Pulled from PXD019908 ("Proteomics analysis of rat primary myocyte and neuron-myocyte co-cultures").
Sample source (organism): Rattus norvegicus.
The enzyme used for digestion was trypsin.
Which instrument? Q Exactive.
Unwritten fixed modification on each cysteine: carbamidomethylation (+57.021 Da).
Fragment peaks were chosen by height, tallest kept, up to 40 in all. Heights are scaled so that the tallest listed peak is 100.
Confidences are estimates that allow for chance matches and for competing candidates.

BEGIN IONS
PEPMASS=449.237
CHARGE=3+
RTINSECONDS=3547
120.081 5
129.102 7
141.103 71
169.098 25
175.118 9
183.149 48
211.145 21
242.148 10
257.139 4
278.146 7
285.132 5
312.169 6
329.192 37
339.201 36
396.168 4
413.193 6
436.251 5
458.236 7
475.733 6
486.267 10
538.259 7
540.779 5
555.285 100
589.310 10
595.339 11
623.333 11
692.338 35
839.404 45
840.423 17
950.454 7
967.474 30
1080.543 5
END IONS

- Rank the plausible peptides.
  {"APPLQFHPEGPR": 0.99}

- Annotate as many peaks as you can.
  [(120.081, "imm F"), (141.103, "a2"), (169.098, "b2"), (175.118, "y1"), (183.149, "internal-PL-CO"), (211.145, "internal-PL"), (242.148, "internal-LQ"), (257.139, "internal-FH-CO"), (278.146, "y5 2+"), (285.132, "internal-FH"), (312.169, "y3-NH3"), (329.192, "y3"), (339.201, "internal-PLQ"), (413.193, "internal-QFH"), (436.251, "internal-PPLQ"), (458.236, "y4"), (475.733, "y8-NH3 2+"), (486.267, "internal-PLQF"), (538.259, "y5-NH3"), (540.779, "y9 2+"), (555.285, "y5"), (589.310, "y10 2+"), (692.338, "y6"), (839.404, "y7"), (950.454, "y8-NH3"), (967.474, "y8"), (1080.543, "y9")]

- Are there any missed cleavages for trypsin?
  No missed cleavages.

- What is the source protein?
  Amine oxidase [copper-containing] 3 (Aoc3, O08590), residues 311 to 322; number of other genes with the same peptide: 1.